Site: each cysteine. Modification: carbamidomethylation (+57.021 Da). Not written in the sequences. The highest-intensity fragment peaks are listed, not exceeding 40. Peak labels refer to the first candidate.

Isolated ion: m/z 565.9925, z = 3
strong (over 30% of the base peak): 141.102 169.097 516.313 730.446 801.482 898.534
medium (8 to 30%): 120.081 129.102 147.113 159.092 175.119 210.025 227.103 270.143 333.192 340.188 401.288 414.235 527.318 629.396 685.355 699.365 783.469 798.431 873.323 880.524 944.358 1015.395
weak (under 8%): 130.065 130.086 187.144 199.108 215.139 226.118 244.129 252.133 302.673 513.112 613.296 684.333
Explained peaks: y8 at 898.534 | y6 at 730.446 | y7 at 801.482 | internal-PA-CO at 141.102 | internal-PA at 169.097 | y4 at 516.313 | y8-H2O at 880.524 | b8 at 798.431 | y5 at 629.396 | y3 at 401.288 | y1 at 175.119 | b7 at 699.365 | internal-PAT at 270.143 | b4 at 414.235 | b5 at 527.318 | y7-H2O at 783.469 | internal-DK at 244.129 | b4-NH3++ at 199.108 | internal-TL at 215.139 | internal-PAT-H2O at 252.133 | internal-TL-CO at 187.144
Candidate: GDKLIDGVPATLDLLR (firm)
Modifications: none; Molecular formula: C75H130N20O24; Calculated mass: 1694.9567 Da; Explained intensity: 71%; Cleavages seen: 10 of 15; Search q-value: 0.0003; From protein: phosphoglycolate phosphatase (LOC100836828, I1IZ52); Location: 90-105; Measured neutral mass: 1694.956 Da

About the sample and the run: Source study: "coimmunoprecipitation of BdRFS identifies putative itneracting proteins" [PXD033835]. The sample was prepared from Brachypodium distachyon. The study looks for proteins that interact with the Brachypodium distachyon Regulator of Stress and Flowering protein (BdRFS) in healthy leaf tissue. An N-terminally His-SUMO-tagged BdRFS, truncated by its first 45 residues to make it soluble, was used as bait for co-immunoprecipitation, and the eluted proteins were identified by LC-MS/MS. Experimental condition: material: leaf; health: healthy; extract: co-immunoprecipitation eluate, in-gel trypsin digest. enzyme=trypsin. The mass spectrometer was Q Exactive HF. Note that fragments of known charge are reported as if singly charged.